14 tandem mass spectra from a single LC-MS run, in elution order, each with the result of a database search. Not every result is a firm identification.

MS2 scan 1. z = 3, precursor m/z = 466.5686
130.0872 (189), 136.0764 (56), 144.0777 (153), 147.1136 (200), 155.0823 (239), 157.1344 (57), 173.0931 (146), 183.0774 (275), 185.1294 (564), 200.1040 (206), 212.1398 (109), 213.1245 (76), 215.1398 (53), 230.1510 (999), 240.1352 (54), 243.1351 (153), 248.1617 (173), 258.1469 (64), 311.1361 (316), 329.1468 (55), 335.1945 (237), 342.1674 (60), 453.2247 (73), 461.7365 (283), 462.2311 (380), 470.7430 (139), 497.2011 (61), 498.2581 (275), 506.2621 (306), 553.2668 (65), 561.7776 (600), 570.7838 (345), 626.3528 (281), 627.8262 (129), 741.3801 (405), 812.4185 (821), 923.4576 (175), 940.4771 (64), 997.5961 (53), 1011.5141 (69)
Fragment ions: 147.1136 (y1) | 248.1617 (y2) | 335.1945 (y3) | 498.2581 (y4) | 626.3528 (y5) | 741.3801 (y6) | 812.4185 (y7) | 940.4771 (y8) | 470.7430 (y8^2+) | 1011.5141 (y9) | 506.2621 (y9^2+) | 570.7838 (y10^2+) | 258.1469 (b2) | 130.0872 (y1-NH3) | 923.4576 (y8-NH3) | 461.7365 (y8-H2O^2+) | 462.2311 (y8-NH3^2+) | 561.7776 (y10-H2O^2+) | 240.1352 (b2-H2O) | 230.1510 (a2) | 200.1040 (AQ internal) | 215.1398 (LE-CO internal) | 243.1351 (LE internal) | 311.1361 (EAQ-H2O internal) | 329.1468 (EAQ internal) | 136.0764 (immonium Y)
First choice: [Carbamidomethyl]-SLEAQADKYSTK
Confidence in the match: medium
Observed mass: 1396.684 Da

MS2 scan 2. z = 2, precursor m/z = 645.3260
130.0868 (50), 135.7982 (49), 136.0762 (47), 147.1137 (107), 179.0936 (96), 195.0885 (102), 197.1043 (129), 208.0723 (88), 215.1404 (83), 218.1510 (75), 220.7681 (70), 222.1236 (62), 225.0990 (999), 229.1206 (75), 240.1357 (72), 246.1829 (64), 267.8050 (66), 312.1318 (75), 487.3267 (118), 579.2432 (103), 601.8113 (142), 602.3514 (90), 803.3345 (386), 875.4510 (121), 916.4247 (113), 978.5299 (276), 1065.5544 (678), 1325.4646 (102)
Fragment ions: 147.1137 (y1) | 246.1829 (y2) | 487.3267 (y4) | 602.3514 (y5) | 978.5299 (y8) | 1065.5544 (y9) | 601.8113 (y10^2+) | 225.0990 (b2) | 312.1318 (b3) | 803.3345 (b7) | 916.4247 (b8) | 130.0868 (y1-NH3) | 197.1043 (a2) | 229.1206 (DL internal) | 136.0762 (immonium Y)
First choice: SHSGK[Formyl]YDLQVK
Confidence in the match: fairly high
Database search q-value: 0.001
Observed mass: 1288.637 Da

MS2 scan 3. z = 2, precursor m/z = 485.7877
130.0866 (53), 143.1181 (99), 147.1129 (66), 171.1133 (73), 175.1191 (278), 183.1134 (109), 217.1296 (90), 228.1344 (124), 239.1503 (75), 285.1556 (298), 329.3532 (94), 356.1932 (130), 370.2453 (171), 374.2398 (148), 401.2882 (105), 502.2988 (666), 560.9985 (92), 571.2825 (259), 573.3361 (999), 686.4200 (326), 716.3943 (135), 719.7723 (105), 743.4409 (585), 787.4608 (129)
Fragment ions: 147.1129 (y1) | 374.2398 (y3) | 502.2988 (y5) | 573.3361 (y6) | 686.4200 (y7) | 743.4409 (y8) | 228.1344 (b3) | 285.1556 (b4) | 130.0866 (y1-NH3) | 143.1181 (GL-CO internal) | 171.1133 (GL internal) | 356.1932 (AGAK[Formyl] internal)
First choice: GGLGLAGAK[Formyl]AK
Confidence in the match: fairly high
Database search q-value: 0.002
Observed mass: 969.561 Da

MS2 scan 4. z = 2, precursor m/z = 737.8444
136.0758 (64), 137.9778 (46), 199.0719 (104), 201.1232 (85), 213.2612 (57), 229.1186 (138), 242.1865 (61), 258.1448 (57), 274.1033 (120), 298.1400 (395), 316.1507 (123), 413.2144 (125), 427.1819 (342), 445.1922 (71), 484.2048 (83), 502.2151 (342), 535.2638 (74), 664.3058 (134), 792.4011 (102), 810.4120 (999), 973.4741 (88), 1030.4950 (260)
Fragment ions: 413.2144 (y3) | 810.4120 (y7) | 973.4741 (y8) | 1030.4950 (y9) | 229.1186 (b2) | 316.1507 (b3) | 445.1922 (b4) | 502.2151 (b5) | 258.1448 (y2-H2O) | 792.4011 (y7-H2O) | 298.1400 (b3-H2O) | 427.1819 (b4-H2O) | 484.2048 (b5-H2O) | 201.1232 (a2) | 274.1033 (SEG internal) | 535.2638 (PTAQH internal) | 664.3058 (PTAQHE internal) | 136.0758 (immonium Y)
First choice: [Formyl]-SLSEGYPTAQHEK
Confidence in the match: fairly high
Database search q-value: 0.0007
Observed mass: 1473.674 Da

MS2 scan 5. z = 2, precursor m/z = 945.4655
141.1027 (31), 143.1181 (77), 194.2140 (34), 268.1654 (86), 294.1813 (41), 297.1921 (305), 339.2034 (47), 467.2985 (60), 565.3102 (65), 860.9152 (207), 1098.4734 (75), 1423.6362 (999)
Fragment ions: 565.3102 (y4) | 1098.4734 (y9) | 1423.6362 (y12) | 268.1654 (b2) | 339.2034 (b3) | 467.2985 (b4) | 143.1181 (a1) | 297.1921 (PAK internal)
First choice: [Carbamidomethyl]-LPAKPEVSSDEDVQYR
Confidence in the match: low
Observed mass: 1888.916 Da

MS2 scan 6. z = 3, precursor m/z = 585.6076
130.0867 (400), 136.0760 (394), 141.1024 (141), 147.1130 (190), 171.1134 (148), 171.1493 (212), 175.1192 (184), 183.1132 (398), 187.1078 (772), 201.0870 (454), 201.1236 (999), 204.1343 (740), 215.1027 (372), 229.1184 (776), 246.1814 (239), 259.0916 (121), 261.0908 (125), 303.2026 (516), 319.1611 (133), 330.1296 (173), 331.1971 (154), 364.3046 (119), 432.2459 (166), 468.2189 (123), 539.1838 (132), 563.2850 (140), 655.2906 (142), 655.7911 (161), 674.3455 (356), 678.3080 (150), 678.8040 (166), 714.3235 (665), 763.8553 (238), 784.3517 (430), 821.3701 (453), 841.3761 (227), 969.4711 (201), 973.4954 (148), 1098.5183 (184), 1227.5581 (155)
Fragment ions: 204.1343 (y1) | 303.2026 (y2) | 432.2459 (y3) | 563.2850 (y4) | 678.3080 (y5) | 841.3761 (y6) | 969.4711 (y7) | 1098.5183 (y8) | 1227.5581 (y9) | 678.8040 (y10^2+) | 714.3235 (y11^2+) | 763.8553 (y12^2+) | 821.3701 (y13^2+) | 229.1184 (b2) | 187.1078 (y1-NH3) | 201.1236 (a2) | 171.1134 (VA internal) | 201.0870 (AE internal) | 215.1027 (DV internal) | 259.0916 (EE internal) | 261.0908 (ME internal) | 330.1296 (AEE internal) | 539.1838 (YDME internal) | 136.0760 (immonium Y)
First choice: IDVAEEEKYDMEVK[Carbamidomethyl]
Confidence in the match: low
Next best: IDVAEEEKYDME[Carbamidomethyl]VK (very low)
Same sequence; the site is what is uncertain.
Observed mass: 1753.801 Da

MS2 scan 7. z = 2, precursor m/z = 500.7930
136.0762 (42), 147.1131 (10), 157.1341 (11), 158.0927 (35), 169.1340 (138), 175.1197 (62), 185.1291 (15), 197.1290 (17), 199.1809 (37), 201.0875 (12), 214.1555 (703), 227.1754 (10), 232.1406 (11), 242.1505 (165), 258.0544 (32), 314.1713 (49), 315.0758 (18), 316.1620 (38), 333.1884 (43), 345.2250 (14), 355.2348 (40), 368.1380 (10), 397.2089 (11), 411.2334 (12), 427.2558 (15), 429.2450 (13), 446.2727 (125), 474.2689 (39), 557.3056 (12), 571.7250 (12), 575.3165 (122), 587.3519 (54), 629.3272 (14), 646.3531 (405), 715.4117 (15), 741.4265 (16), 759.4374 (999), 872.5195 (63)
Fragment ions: 147.1131 (y1) | 646.3531 (y5) | 759.4374 (y6) | 872.5195 (y7) | 242.1505 (b2) | 355.2348 (b3) | 629.3272 (y5-NH3) | 741.4265 (y6-H2O) | 214.1555 (a2) | 199.1809 (IL-CO internal) | 227.1754 (IL internal)
First choice: QILQGE[Carbamidomethyl]KK
Confidence in the match: very low
Next best: QILQGEK[Carbamidomethyl]K (very low)
Same sequence; the site is what is uncertain.
Observed mass: 999.571 Da

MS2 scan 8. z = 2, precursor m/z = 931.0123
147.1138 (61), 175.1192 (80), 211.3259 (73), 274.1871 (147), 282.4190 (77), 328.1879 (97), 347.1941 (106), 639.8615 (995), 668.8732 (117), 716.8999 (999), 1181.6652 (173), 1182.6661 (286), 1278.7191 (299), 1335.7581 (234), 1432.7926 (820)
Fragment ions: 175.1192 (y1) | 274.1871 (y2) | 1181.6652 (y10) | 1278.7191 (y11) | 639.8615 (y11^2+) | 1432.7926 (y13) | 716.8999 (y13^2+) | 328.1879 (b3)
First choice: VLDTPGPPQNLAVK[Formyl]EVR
Confidence in the match: low
Observed mass: 1860.010 Da

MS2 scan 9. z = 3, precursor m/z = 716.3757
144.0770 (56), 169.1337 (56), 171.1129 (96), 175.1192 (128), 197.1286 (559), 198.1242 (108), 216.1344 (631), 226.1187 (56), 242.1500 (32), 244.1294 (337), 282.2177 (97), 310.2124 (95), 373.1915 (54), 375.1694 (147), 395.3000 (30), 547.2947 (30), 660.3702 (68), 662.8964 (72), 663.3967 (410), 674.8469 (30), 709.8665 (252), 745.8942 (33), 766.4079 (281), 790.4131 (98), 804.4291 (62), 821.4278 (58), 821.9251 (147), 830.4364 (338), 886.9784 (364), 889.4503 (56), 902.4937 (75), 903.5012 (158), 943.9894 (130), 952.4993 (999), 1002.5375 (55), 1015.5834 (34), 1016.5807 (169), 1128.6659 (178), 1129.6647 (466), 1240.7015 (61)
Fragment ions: 175.1192 (y1) | 547.2947 (y4) | 804.4291 (y6) | 709.8665 (y12^2+) | 766.4079 (y13^2+) | 830.4364 (y14^2+) | 886.9784 (y15^2+) | 952.4993 (y16^2+) | 244.1294 (b2) | 375.1694 (b3) | 821.4278 (y14-H2O^2+) | 821.9251 (y14-NH3^2+) | 943.9894 (y16-NH3^2+) | 226.1187 (b2-H2O) | 216.1344 (a2) | 242.1500 (LQ internal) | 373.1915 (MLQ internal)
First choice: [Carbamidomethyl]-SVMLQIAATELEKEESRR
Confidence in the match: very low
Observed mass: 2146.105 Da

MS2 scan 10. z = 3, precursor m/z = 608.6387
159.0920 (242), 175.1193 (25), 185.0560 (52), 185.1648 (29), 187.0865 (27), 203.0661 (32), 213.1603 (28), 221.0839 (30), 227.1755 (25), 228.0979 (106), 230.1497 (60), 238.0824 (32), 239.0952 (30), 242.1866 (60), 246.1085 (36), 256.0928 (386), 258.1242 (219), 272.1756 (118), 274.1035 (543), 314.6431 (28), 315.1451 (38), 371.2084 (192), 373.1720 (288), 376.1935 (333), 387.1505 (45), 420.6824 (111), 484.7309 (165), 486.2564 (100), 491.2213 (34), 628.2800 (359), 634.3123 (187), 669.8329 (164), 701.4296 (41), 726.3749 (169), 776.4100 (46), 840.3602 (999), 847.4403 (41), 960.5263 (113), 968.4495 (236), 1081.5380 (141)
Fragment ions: 175.1193 (y1) | 376.1935 (y4) | 491.2213 (y5) | 628.2800 (y6) | 314.6431 (y6^2+) | 840.3602 (y8) | 420.6824 (y8^2+) | 968.4495 (y9) | 484.7309 (y9^2+) | 1081.5380 (y10) | 634.3123 (y11^2+) | 669.8329 (y12^2+) | 726.3749 (y13^2+) | 203.0661 (b2) | 274.1035 (b3) | 373.1720 (b4) | 486.2564 (b5) | 185.0560 (b2-H2O) | 256.0928 (b3-H2O) | 246.1085 (a3) | 185.1648 (VL-CO internal) | 213.1603 (VL internal) | 242.1866 (LK internal) | 258.1242 (AW internal) | 371.2084 (LAW internal) | 159.0920 (immonium W)
First choice: [Formyl]-SSAVLAWLKPDHDGGSR
Confidence in the match: medium
Observed mass: 1822.894 Da

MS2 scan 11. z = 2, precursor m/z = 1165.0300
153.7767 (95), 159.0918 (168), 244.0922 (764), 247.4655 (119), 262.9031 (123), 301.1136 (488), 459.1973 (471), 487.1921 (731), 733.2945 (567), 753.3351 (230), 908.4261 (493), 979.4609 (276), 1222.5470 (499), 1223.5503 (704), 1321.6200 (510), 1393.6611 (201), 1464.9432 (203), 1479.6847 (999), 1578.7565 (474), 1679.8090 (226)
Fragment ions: 908.4261 (y8) | 979.4609 (y9) | 1222.5470 (y11) | 1321.6200 (y12) | 1479.6847 (y14) | 1578.7565 (y15) | 1679.8090 (y16) | 244.0922 (b2) | 301.1136 (b3) | 487.1921 (b4) | 733.2945 (b6-H2O) | 459.1973 (a4) | 159.0918 (immonium W) | 1223.5503 (y11 isotope)
First choice: [Carbamidomethyl]-DAGWYTVSAVNEAGVTTC[Carbamidomethyl]NTR
Confidence in the match: medium
Observed mass: 2328.045 Da

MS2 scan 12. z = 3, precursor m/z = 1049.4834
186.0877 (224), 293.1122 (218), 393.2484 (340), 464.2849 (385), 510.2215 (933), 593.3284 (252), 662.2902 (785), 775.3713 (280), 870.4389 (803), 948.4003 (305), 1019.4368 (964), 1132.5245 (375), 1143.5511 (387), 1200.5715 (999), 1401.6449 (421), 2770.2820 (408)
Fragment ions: none made
First choice: no peptide assigned
Observed mass: 3145.428 Da

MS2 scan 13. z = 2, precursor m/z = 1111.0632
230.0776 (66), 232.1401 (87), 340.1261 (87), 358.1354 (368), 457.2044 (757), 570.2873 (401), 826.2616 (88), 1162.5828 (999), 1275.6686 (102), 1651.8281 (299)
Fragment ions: 232.1401 (y2) | 1162.5828 (y11) | 1275.6686 (y12) | 1651.8281 (y16) | 230.0776 (b2) | 358.1354 (b3) | 457.2044 (b4) | 570.2873 (b5) | 340.1261 (b3-H2O)
First choice: [Carbamidomethyl]-DGQVISTSTLPGVQISFSDGR
Confidence in the match: low
Observed mass: 2220.112 Da

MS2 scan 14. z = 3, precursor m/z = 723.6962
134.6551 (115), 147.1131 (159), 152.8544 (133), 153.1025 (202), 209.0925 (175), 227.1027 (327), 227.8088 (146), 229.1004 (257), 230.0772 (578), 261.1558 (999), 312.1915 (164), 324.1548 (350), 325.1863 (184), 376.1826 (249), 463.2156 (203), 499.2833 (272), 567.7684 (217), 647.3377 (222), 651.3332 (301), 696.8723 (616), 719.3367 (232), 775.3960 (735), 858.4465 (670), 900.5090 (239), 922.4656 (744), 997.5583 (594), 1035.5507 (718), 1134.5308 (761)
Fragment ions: 147.1131 (y1) | 261.1558 (y2) | 376.1826 (y3) | 463.2156 (y4) | 1134.5308 (y10) | 567.7684 (y10^2+) | 647.3377 (b5) | 775.3960 (b6) | 922.4656 (b7) | 1035.5507 (b8) | 229.1004 (PM internal) | 230.0772 (N[Deamidated]N internal)
First choice: KIEFEQFLPMMQAISN[Deamidated]NK
Confidence in the match: fairly high
Next best: KIEFEQFLPMMQAISNN[Deamidated]K (very low)
Same sequence; the site is what is uncertain.
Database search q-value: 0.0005
Observed mass: 2168.067 Da

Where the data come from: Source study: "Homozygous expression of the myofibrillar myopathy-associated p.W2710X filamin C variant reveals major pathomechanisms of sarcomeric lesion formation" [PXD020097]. The origin of the sample is Mus musculus. The digestion used trypsin. Instrument = Q Exactive.